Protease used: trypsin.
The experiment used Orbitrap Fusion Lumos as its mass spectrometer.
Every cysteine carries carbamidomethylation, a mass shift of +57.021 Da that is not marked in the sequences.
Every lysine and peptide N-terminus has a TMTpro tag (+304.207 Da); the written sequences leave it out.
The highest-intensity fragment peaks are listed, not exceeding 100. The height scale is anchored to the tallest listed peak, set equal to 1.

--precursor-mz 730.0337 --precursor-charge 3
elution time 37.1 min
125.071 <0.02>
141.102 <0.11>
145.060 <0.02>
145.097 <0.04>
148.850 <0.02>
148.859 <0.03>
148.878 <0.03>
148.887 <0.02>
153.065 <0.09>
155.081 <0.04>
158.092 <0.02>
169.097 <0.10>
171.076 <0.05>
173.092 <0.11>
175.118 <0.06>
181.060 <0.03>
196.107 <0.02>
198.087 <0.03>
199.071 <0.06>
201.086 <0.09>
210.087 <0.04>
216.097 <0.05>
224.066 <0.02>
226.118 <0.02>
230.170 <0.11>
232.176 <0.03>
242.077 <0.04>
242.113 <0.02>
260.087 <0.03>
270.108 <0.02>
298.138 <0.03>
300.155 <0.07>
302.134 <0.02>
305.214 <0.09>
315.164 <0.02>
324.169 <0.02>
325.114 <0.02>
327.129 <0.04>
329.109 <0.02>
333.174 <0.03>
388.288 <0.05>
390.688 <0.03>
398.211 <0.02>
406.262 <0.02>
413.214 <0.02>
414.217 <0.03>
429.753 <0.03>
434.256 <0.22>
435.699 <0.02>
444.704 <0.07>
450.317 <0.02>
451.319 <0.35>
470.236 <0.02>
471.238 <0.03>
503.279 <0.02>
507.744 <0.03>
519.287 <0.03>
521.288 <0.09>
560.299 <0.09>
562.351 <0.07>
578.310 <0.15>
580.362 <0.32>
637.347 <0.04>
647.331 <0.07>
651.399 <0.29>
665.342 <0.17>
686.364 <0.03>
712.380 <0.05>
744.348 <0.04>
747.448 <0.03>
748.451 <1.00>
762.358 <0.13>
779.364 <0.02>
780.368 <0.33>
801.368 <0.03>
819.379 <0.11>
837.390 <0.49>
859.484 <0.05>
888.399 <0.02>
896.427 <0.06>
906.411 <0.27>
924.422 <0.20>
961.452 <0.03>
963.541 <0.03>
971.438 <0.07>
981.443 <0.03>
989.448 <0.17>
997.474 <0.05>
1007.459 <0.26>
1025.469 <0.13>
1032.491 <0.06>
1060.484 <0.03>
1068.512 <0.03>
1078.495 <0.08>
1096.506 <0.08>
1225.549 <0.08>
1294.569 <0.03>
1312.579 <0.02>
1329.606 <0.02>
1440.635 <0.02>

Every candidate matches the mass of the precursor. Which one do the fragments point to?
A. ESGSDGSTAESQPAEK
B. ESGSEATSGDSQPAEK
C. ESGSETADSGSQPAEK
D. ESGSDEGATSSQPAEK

A (ESGSDGSTAESQPAEK). Matched ions (b and y): 17 for A, 12 for B, 13 for C and 13 for D.

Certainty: 0.99
Fragment assignments:
int. PA-CO: 141.10
int. SG: 145.06
int. TA-CO: 145.10
int. TA-H2O: 155.08
int. PA: 169.10
int. TA: 173.09
int. SQ-H2O: 198.09
int. AE: 201.09
int. SQ: 216.10
int. QP: 226.12
int. GSD-H2O: 242.08
int. GSD: 260.09
int. PAE: 298.14
int. TAE: 302.13
intact tag: 305.21
a1: 406.26
y5-H2O++: 429.75
b1: 434.26
y1: 451.32
b2-H2O: 503.28
b2: 521.29
b3-H2O: 560.30
y2-H2O: 562.35
b3: 578.31
y2: 580.36
a4: 637.35
b4-H2O: 647.33
y3: 651.40
b4: 665.34
y4: 748.45
b5-H2O: 762.36
b5: 780.37
b6-H2O: 819.38
b6: 837.39
y5-NH3: 859.48
a7: 896.43
b7-H2O: 906.41
b7: 924.42
y6: 963.54
a8: 997.47
b8-H2O: 1007.46
b8: 1025.47
a9: 1068.51
b9-H2O: 1078.50
b9: 1096.51
b10: 1225.55
b11-H2O: 1294.57
b11: 1312.58
b12: 1440.64